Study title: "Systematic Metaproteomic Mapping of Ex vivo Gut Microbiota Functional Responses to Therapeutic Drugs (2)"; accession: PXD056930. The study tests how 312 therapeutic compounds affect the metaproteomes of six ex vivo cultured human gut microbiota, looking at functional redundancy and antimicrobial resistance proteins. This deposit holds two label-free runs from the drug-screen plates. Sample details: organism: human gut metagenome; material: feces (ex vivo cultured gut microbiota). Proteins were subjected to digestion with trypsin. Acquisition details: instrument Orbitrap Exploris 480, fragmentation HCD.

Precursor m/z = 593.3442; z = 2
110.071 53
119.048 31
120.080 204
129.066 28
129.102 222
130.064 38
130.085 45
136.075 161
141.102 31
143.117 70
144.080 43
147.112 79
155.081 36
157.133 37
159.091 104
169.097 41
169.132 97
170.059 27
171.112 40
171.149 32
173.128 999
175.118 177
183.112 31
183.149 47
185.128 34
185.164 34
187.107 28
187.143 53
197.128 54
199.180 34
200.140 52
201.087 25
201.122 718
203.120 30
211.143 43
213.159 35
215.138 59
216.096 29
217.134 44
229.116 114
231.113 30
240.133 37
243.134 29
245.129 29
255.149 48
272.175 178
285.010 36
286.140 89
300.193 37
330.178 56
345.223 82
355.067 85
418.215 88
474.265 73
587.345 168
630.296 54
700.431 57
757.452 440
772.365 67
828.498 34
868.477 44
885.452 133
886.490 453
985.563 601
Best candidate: TVVEGILEAVR, 99%
Molecular formula: C52H92N14O17; Monoisotopic mass: 1184.6765 Da; Backbone bonds with an ion: 8 of 10; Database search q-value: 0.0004
Peak labels: 143.117 (internal GI-CO); 171.112 (internal GI); 173.128 (a2); 175.118 (y1); 183.112 (b2-H2O); 201.087 (internal EA); 201.122 (b2); 215.138 (internal LE-CO); 229.116 (internal VE); 243.134 (internal LE); 286.140 (internal VEG); 300.193 (b3); 345.223 (y3); 474.265 (y4); 587.345 (y5); 700.431 (y6); 757.452 (y7); 868.477 (y8-H2O); 886.490 (y8); 985.563 (y9)